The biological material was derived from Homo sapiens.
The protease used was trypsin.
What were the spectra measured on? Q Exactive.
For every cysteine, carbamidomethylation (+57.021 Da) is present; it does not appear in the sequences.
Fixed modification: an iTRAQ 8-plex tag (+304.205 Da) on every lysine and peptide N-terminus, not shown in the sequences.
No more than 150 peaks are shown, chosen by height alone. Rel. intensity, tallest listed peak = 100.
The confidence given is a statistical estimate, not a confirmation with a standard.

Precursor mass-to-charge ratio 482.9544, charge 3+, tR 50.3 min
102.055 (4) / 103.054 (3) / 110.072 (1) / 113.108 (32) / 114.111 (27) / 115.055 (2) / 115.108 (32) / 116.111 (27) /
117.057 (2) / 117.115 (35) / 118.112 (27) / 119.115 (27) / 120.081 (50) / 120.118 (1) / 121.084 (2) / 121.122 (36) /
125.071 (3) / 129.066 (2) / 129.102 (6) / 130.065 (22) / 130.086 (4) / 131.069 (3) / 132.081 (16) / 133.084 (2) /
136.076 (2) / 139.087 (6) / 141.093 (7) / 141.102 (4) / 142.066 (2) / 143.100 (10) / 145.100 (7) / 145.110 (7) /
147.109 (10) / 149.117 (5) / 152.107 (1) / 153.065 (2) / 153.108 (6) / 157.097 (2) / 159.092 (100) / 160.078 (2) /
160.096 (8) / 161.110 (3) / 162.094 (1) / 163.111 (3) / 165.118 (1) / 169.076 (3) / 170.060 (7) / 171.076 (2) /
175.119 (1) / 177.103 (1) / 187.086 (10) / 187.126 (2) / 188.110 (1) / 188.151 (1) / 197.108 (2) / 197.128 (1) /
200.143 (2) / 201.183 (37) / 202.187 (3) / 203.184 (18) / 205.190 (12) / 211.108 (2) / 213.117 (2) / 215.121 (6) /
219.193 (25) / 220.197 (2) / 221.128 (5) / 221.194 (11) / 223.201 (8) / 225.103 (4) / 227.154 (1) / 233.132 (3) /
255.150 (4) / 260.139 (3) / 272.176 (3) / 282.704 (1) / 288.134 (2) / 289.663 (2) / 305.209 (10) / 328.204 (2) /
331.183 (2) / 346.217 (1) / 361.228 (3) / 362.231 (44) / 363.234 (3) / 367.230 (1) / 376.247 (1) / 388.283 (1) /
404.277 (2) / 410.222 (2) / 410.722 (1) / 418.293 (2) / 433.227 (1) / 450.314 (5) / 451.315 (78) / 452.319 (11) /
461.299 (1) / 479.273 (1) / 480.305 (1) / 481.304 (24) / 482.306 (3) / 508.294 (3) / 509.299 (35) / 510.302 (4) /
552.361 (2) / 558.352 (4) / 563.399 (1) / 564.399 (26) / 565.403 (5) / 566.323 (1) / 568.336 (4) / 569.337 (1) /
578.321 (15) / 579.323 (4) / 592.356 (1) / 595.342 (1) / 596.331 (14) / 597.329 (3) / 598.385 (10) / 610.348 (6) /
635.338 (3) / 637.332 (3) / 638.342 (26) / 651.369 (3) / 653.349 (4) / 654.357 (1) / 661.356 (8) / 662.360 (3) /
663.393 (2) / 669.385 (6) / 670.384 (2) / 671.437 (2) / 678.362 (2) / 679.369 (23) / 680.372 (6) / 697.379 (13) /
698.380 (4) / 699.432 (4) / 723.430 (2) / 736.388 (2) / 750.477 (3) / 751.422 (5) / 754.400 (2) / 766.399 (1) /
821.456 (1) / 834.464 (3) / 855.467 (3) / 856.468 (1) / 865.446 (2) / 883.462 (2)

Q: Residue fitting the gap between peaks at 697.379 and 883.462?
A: Spacing 186.083 -> tryptophan (W), residue mass 186.079.

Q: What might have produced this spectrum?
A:
#1 GFSTWLK (confidence 98%)

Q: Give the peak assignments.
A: reporter ion at 113.108 | reporter ion at 114.111 | reporter ion at 115.108 | reporter ion at 116.111 | reporter ion at 117.115 | reporter ion at 118.112 | reporter ion at 119.115 | reporter ion at 120.118 | reporter ion at 121.122 | imm(W) at 159.092 | imm(W) iso1 at 160.096 | int. TW-CO at 260.139 | y2++ at 282.704 | int. TW at 288.134 | whole tag at 305.209 | b1+ at 362.231 | b1+ iso1 at 363.234 | y3-NH3++ at 367.230 | y1+ at 451.315 | y1+ iso1 at 452.319 | a2+ at 481.304 | a2+ iso1 at 482.306 | b2+ at 509.299 | b2+ iso1 at 510.302 | y2+ at 564.399 | y2+ iso1 at 565.403 | a3+ at 568.336 | a3+ iso1 at 569.337 | b3-H2O+ at 578.321 | b3-H2O+ iso1 at 579.323 | b3+ at 596.331 | b3+ iso1 at 597.329 | a4+ at 669.385 | a4+ iso1 at 670.384 | b4-H2O+ at 679.369 | b4-H2O+ iso1 at 680.372 | b4+ at 697.379 | b4+ iso1 at 698.380 | y3+ at 750.477 | a5+ at 855.467 | a5+ iso1 at 856.468 | b5-H2O+ at 865.446 | b5+ at 883.462

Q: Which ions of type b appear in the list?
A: b1, b2, b3, b4 and b5.